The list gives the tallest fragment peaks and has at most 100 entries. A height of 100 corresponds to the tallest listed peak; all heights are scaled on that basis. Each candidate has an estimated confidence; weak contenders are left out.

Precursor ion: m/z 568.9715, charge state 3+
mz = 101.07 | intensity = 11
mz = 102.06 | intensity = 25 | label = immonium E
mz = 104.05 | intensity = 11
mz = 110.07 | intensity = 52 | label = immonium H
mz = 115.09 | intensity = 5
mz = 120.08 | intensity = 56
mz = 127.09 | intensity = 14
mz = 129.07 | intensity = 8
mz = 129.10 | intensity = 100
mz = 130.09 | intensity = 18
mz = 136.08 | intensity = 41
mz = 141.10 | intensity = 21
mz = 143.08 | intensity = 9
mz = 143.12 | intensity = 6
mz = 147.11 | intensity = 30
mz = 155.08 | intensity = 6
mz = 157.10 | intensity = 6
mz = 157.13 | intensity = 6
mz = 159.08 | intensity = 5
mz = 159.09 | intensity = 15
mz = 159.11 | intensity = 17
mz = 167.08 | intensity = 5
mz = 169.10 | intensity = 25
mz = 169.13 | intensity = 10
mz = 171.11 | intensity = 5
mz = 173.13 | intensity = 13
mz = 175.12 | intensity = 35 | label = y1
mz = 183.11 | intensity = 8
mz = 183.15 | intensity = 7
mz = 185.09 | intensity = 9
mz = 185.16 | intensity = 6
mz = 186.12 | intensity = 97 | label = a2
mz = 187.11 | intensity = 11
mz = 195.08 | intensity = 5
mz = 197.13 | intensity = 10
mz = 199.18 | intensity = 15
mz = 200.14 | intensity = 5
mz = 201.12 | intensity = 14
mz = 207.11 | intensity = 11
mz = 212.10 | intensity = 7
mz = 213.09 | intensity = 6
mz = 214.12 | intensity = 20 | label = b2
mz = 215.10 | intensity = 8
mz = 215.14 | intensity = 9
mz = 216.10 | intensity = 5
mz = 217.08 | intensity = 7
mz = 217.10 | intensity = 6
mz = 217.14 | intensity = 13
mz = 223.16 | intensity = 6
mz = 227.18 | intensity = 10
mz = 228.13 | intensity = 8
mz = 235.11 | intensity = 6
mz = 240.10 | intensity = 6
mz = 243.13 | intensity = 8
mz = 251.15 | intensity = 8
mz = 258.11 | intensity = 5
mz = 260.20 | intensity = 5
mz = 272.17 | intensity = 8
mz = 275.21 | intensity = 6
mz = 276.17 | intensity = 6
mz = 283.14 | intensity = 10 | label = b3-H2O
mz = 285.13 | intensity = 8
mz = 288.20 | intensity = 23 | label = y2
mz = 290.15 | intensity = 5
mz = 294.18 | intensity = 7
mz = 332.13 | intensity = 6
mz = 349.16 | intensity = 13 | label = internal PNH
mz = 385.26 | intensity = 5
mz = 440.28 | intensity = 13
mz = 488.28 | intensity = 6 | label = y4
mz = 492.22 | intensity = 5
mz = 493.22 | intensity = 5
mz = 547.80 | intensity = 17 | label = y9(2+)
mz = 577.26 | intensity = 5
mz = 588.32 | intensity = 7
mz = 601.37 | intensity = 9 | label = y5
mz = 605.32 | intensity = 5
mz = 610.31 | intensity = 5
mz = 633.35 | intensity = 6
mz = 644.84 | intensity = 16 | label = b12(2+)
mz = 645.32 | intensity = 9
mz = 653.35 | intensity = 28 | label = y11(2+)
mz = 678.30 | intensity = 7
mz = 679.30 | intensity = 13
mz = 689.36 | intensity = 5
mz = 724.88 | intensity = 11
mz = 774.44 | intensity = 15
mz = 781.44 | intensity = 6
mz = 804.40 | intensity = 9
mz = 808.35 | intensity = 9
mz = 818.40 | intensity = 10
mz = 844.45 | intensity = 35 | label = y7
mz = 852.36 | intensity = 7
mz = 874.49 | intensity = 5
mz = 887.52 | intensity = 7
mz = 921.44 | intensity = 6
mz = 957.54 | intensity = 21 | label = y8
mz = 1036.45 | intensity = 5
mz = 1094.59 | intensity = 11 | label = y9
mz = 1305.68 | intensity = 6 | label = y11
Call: NVSVPNHINELAELR 99%
Elemental formula: C73H121N23O24
Calculated mass: 1703.8955 Da
Error: -1.6 ppm
Bonds covered: 10 of 14
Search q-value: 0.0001
Species: Drosophila melanogaster
Measured neutral mass: 1703.893 Da
Stretches of unproven order: N1-V2, S3-V4, P5-N6, N9-E10

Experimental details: Source species: Drosophila melanogaster. Proteins were digested with trypsin. Instrument: Q Exactive; fragmentation: HCD.